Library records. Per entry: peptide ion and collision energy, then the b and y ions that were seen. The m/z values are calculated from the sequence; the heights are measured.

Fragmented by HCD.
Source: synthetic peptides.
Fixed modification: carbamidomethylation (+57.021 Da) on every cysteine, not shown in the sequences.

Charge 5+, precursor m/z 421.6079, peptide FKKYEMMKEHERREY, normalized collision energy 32
182.081, 83 y1
276.171, 7 b2
284.168, 2 b4^2
297.147, 11 y6^3
312.167, 14 y4^2
340.162, 3 y7^3
348.689, 3 b5^2
376.688, 10 y5^2
382.860, 5 y8^3
405.868, 3 b9^3
414.210, 5 b6^2
426.540, 10 y9^3
445.217, 100 y6^2
467.225, 2 y3
470.220, 21 y10^3
479.730, 3 b7^2
509.739, 79 y7^2
513.234, 9 y11^3
567.589, 20 y12^3
573.786, 79 y8^2
598.636, 9 b13^3
610.287, 26 y13^3
639.306, 58 y9^2
704.827, 31 y10^2
769.348, 27 y11^2
827.412, 3 b6
850.880, 18 y12^2
889.427, 2 y6

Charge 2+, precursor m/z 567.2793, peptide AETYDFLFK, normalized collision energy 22
147.113, 5 y1
201.087, 70 b2
294.181, 8 y2
302.135, 13 b3
407.265, 3 y3
416.716, 1 y6^2
467.239, 17 y7^2
531.761, 3 y8^2
554.334, 6 y4
669.361, 14 y5
832.424, 27 y6
840.377, 2 b7
933.472, 100 y7
1062.514, 2 y8

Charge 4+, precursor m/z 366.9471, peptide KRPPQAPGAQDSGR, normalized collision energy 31
175.119, 34 y1
232.140, 36 y2
285.203, 10 b2
304.187, 8 b5^2
319.172, 95 y3
339.706, 30 b6^2
388.232, 12 b7^2
416.743, 85 b8^2
434.199, 100 y4
452.262, 27 b9^2
562.258, 8 y5
607.367, 12 b5
678.405, 36 b6
832.479, 13 b8

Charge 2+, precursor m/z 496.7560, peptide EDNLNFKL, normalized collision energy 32
132.102, 48 y1
245.077, 18 b2
260.197, 100 y2
359.120, 19 b3
407.265, 48 y3
472.204, 6 b4
521.308, 84 y4
586.247, 5 b5
634.392, 26 y5
733.315, 3 b6
748.435, 24 y6
863.462, 15 y7

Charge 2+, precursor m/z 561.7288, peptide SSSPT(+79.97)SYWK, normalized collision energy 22
147.113, 16 y1
175.071, 31 b2
262.103, 9 b3
333.192, 6 y2
431.181, 56 y6^2
474.697, 100 y7^2
496.255, 5 y3
518.213, 8 y8^2
583.287, 5 y4
861.354, 62 y6
948.386, 61 y7
1035.418, 3 y8

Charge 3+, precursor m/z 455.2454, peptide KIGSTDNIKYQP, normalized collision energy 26
116.071, 100 y1
242.186, 9 b2
244.129, 2 y2
299.208, 2 b3
301.661, 1 b6^2
358.682, 2 b7^2
386.240, 5 b4
487.287, 7 b5
535.287, 13 y4
560.803, 20 b10^2
602.314, 23 b6
624.833, 21 b11^2
648.372, 5 y5
716.357, 23 b7
762.414, 2 y6
829.441, 23 b8
957.536, 5 b9